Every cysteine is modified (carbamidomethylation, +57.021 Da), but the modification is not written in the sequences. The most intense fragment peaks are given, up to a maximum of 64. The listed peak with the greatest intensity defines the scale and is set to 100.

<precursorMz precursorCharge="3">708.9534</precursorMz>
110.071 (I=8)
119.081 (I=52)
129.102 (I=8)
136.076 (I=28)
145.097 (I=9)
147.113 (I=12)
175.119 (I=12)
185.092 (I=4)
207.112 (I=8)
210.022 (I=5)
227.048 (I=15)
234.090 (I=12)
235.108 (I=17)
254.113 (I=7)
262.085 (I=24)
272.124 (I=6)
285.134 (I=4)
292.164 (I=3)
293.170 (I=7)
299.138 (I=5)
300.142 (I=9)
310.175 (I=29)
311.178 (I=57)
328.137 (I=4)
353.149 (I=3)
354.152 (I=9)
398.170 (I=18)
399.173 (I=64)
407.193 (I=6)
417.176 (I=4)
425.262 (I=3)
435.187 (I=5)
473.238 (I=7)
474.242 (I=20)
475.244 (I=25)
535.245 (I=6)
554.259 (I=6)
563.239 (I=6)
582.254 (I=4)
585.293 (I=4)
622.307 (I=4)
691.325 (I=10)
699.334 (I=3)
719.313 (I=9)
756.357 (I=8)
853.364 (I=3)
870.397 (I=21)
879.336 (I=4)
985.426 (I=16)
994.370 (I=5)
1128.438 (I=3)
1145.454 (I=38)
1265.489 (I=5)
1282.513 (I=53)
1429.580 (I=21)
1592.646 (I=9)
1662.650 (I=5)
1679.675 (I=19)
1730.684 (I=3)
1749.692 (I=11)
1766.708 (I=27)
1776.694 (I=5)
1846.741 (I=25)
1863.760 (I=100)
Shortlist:
* TCPSSYFHCDNGNCIHR, 99%
Modifications: only the fixed ones | Chemical formula: C86H125N29O29S3 | Monoisotopic mass: 2123.8360 Da | Precursor mass error: +1.1 ppm | Matched intensity: 55% | Precursor neutral mass: 2123.838 Da
Identified fragments:
110.071 (I=8) = immonium H
119.081 (I=52) = none
129.102 (I=8) = none
136.076 (I=28) = immonium Y
145.097 (I=9) = none
147.113 (I=12) = none
175.119 (I=12) = y(1)
185.092 (I=4) = internal-PS
207.112 (I=8) = none
210.022 (I=5) = none
227.048 (I=15) = none
234.090 (I=12) = a(2)
235.108 (I=17) = none
254.113 (I=7) = internal-PSS-H2O
262.085 (I=24) = b(2)
272.124 (I=6) = internal-PSS
285.134 (I=4) = internal-FH
292.164 (I=3) = none
293.170 (I=7) = none
299.138 (I=5) = none
300.142 (I=9) = none
310.175 (I=29) = none
311.178 (I=57) = none
328.137 (I=4) = none
353.149 (I=3) = none
354.152 (I=9) = none
398.170 (I=18) = internal-SYF
399.173 (I=64) = none
407.193 (I=6) = none
417.176 (I=4) = none
425.262 (I=3) = y(3)
435.187 (I=5) = internal-PSSY
473.238 (I=7) = none
474.242 (I=20) = none
475.244 (I=25) = none
535.245 (I=6) = none
554.259 (I=6) = none
563.239 (I=6) = none
582.254 (I=4) = internal-PSSYF
585.293 (I=4) = y(4)
622.307 (I=4) = none
691.325 (I=10) = none
699.334 (I=3) = y(5)
719.313 (I=9) = internal-PSSYFH
756.357 (I=8) = y(6)
853.364 (I=3) = y(7)-NH3
870.397 (I=21) = y(7)
879.336 (I=4) = none
985.426 (I=16) = y(8)
994.370 (I=5) = none
1128.438 (I=3) = y(9)-NH3
1145.454 (I=38) = y(9)
1265.489 (I=5) = y(10)-NH3
1282.513 (I=53) = y(10)
1429.580 (I=21) = y(11)
1592.646 (I=9) = y(12)
1662.650 (I=5) = y(13)-NH3
1679.675 (I=19) = y(13)
1730.684 (I=3) = none
1749.692 (I=11) = y(14)-NH3
1766.708 (I=27) = y(14)
1776.694 (I=5) = none
1846.741 (I=25) = y(15)-NH3
1863.760 (I=100) = y(15)

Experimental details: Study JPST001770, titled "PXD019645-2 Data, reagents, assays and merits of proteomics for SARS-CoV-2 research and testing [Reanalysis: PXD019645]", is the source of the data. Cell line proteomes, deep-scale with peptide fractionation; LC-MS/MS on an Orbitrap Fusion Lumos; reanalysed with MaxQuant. Peptides were generated by digestion with trypsin. Measured on Orbitrap Fusion Lumos.